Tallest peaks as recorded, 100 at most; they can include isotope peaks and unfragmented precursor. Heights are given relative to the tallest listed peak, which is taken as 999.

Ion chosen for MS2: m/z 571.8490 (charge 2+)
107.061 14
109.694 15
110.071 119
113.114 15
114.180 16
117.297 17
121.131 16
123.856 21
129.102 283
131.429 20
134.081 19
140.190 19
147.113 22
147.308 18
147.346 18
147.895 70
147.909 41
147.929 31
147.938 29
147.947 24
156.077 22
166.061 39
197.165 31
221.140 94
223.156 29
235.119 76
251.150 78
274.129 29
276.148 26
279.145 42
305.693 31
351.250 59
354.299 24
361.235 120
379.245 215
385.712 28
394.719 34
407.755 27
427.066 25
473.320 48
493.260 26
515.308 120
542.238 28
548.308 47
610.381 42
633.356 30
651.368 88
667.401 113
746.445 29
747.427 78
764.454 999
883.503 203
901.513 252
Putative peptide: KIHPGHGKRL, 0.99
Mods: none; Calculated mass: 1141.6832 Da; Intensity explained: 61%; Backbone bonds with an ion: 5 of 9; Protein match: Large ribosomal subunit protein eL24 (rpl-24, O01868); Organism: Caenorhabditis elegans; Neutral mass: 1141.683 Da
Annotated peaks: {"764.454": "y7", "901.513": "y8", "379.245": "b3", "361.235": "b3-H2O", "515.308": "b5-H2O", "110.071": "immonium H", "667.401": "y6", "251.150": "int. IH", "747.427": "y7-NH3", "235.119": "int. HP", "351.250": "a3", "473.320": "y4", "610.381": "y5", "305.693": "y5(2+)", "633.356": "int. PGHGKR", "223.156": "int. IH-CO"}

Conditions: The sample analysed here came from Caenorhabditis elegans. Conditions of this sample: strain: syp-4::ha(ie29); gfp::cosa-1(meIs8); genotype: HA-tagged SYP-4, GFP-tagged COSA-1; material: meiotic nuclei from germline; time: young adult (48 hours after L1); medium: peptone-enriched nematode growth medium with E. coli OP50; treatment: bait: anti-HA antibody (SYP-4::HA); extract: anti-HA immunoprecipitation, in-gel digestion. The protein sample was treated with chymotrypsin for digestion.